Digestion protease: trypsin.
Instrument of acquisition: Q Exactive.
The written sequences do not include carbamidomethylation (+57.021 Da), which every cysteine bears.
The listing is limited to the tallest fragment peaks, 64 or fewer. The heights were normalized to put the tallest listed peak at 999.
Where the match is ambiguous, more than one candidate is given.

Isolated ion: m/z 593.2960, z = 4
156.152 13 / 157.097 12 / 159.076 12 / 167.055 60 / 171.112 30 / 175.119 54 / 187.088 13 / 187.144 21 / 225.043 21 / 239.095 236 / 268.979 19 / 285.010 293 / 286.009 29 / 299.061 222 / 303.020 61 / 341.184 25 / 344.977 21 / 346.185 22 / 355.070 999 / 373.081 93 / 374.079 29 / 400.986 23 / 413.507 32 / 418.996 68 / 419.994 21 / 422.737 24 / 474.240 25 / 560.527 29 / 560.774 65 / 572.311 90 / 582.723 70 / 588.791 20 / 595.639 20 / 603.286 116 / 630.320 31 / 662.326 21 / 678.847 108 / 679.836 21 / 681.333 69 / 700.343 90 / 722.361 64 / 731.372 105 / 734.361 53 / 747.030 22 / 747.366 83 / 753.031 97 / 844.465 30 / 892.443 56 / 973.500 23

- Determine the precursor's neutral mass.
  Take the m/z, subtract 1.00728, multiply what remains by 4, and you get 2369.155 Da.

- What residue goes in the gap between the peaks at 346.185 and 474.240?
  The residue mass of glutamine (Q) is 128.059, which matches the gap of 128.055.

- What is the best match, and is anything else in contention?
  LGTGGGGSPDKSPSAQELKEQGNR (confidence 99%)

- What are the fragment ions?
  y1 (175.119), y3 (346.185), y4 (474.240), y5 (603.286), y6 (731.372), y7 (844.465), y7++ (422.737), y8 (973.500), y11++ (630.320), y12++ (678.847), y13++ (722.361), y16++ (892.443), y19+++ (662.326), y20+++ (681.333), y21+++ (700.343), y23+++ (753.031), b2 (171.112), p-H2O++++ (588.791), internal-PDK (341.184)